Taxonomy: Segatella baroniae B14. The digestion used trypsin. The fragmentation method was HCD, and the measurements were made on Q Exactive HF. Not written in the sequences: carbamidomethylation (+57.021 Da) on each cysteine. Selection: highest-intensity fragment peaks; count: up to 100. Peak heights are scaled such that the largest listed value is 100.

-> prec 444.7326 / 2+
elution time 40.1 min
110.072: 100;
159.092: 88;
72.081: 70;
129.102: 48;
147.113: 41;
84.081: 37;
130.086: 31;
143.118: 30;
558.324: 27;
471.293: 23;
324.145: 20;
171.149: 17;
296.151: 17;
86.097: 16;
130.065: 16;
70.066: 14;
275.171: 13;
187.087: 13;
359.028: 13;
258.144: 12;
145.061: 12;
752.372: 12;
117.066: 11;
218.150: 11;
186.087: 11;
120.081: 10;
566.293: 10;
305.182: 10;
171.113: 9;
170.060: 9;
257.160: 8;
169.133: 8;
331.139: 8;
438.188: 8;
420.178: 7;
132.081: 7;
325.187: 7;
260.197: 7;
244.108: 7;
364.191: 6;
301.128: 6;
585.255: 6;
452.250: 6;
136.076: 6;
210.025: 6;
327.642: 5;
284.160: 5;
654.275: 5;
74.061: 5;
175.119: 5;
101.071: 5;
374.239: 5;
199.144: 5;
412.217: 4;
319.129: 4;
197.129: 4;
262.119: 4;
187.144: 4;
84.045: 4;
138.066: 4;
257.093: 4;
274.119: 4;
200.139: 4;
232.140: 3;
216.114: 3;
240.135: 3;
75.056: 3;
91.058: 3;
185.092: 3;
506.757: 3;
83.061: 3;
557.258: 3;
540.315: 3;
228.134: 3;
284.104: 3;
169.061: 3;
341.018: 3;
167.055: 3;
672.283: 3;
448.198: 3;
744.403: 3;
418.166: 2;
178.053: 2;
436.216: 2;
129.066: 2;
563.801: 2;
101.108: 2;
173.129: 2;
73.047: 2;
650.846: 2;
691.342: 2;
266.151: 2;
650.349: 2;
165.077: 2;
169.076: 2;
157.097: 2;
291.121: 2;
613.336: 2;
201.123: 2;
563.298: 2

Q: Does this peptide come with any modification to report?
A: No reportable modification.

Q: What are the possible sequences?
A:
#1 SGWSPVQK (99%)

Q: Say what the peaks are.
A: immonium P (70.066), immonium V (72.081), immonium Q-NH3 (84.045), immonium K-NH3 (84.081), immonium Q (101.071), immonium K (101.108), a(2) (117.066), y(1)-H2O (129.102), y(1)-NH3 (130.086), b(2) (145.061), y(1) (147.113), immonium W (159.092), y(2)-H2O (257.160), y(2)-NH3 (258.144), internal SPV-H2O (266.151), y(2) (275.171), internal SPV (284.160), internal PVQ (325.187), b(3) (331.139), y(6)-NH3++ (364.191), y(3) (374.239), internal SPVQ (412.217), precursor-NH3++ (436.216), y(4) (471.293), y(5)-H2O (540.315), y(5) (558.324), y(6) (744.403)
Probably co-isolated: HWNFSAK, charge 2, m/z 445.22; its peaks: y(2) (218.150), y(3) (305.182), b(2) (324.145), b(3) (438.188), y(4) (452.250), y(5) (566.293), b(4) (585.255), y(6) (752.372)